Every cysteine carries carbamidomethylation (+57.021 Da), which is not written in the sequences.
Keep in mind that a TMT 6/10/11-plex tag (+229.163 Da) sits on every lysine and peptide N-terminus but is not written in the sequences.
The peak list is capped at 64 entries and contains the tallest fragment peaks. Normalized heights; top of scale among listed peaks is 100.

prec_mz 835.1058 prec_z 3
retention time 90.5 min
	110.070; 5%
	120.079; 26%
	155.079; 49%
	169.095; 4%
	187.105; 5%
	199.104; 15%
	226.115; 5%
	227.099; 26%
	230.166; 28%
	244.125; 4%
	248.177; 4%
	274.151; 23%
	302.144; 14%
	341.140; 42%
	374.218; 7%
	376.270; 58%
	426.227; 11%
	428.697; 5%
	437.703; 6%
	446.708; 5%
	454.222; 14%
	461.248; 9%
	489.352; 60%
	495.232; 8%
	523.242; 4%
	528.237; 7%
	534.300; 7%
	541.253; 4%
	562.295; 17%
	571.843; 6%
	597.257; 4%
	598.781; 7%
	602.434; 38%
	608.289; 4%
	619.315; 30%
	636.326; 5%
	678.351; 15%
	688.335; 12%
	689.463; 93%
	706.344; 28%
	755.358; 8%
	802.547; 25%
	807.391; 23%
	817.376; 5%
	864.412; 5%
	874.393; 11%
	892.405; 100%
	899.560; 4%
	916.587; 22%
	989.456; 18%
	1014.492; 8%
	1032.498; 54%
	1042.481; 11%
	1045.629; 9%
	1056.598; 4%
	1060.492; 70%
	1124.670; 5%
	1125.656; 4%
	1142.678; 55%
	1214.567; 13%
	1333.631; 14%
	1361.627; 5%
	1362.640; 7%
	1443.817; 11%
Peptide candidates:
#1 GSSTGSEGPAPGFPENLSLLK: 99%
Modifications: only the fixed ones | Molecular formula: C105[13C]8H181N25[15N]2O36 | Precursor error: -16.6 ppm | Intensity explained: 88% | Cleavages seen: 17 of 20 | Protein: 2-aminoethanethiol dioxygenase (Ado, Q6PDY2) | Species: Mus musculus | Neutral mass: 2502.296 Da
Peak identities:
376.27 → y1
489.35 → y2
602.43 → y3
689.46 → y4
802.55 → y5
916.59 → y6
1045.63 → y7
1142.68 → y8
571.84 → y8 2+
1443.82 → y11
374.22 → b2
461.25 → b3
562.30 → b4
619.32 → b5
706.34 → b6
892.41 → b8
989.46 → b9
1060.49 → b10
1214.57 → b12
1361.63 → b13
899.56 → y6-NH3
1124.67 → y8-H2O
1125.66 → y8-NH3
688.34 → b6-H2O
817.38 → b7-H2O
874.39 → b8-H2O
1042.48 → b10-H2O
534.30 → a4
678.35 → a6
864.41 → a8
1032.50 → a10
1333.63 → a13
155.08 → int GP
169.10 → int PA
199.10 → int PE-CO
226.12 → int GPA
227.10 → int PE
302.14 → int PGF
341.14 → int PEN
454.22 → int PENL
528.24 → int PGFPE
541.25 → int PENLS
120.08 → F immonium
230.17 → cleaved tag
1362.64 → b13 isotope

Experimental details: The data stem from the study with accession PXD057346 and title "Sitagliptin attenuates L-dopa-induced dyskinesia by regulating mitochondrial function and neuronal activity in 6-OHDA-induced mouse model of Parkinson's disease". The analysed material came from Mus musculus. Sample conditions: run type: fraction series; material: striatum; mixed conditions: vehicle + L-dopa and sitagliptin + L-dopa; fraction: fraction 05. Digest: trypsin. Spectra were acquired by HCD fragmentation; the instrument was Orbitrap Exploris 240.